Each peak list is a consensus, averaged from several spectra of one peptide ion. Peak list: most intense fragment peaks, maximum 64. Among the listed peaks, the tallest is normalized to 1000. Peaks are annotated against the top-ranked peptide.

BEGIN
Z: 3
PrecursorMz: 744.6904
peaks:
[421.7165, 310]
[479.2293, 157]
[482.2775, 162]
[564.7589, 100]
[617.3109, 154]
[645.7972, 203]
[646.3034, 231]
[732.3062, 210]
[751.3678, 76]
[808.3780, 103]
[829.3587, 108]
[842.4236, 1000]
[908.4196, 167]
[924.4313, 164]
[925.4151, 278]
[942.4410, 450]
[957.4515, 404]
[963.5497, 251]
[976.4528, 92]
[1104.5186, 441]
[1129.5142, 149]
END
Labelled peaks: 842.4236 y7 | 421.7165 y7^2 | 957.4515 y8 +D | 479.2293 y8^2 | 1104.5186 y9 +F | 645.7972 y10^2 +W | 808.3780 y13^2 +DPL | 732.3062 b7 | 829.3587 b8 +P | 942.4410 b9 +L | 924.4313 b9-H2O | 925.4151 b9-NH3 | 646.3034 y10^2 iso1
First choice: SSLNTNDPLWFDPQDQVQK
Confidence in the match: 90%
PTMs: none | Molecular formula: C98H146N26O34 | Monoisotopic mass: 2231.0495 Da | Explained intensity: 78% | Bond coverage: 7 of 18 | Organism: Zea mays

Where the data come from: Biological source: Zea mays. Fragmented using CID.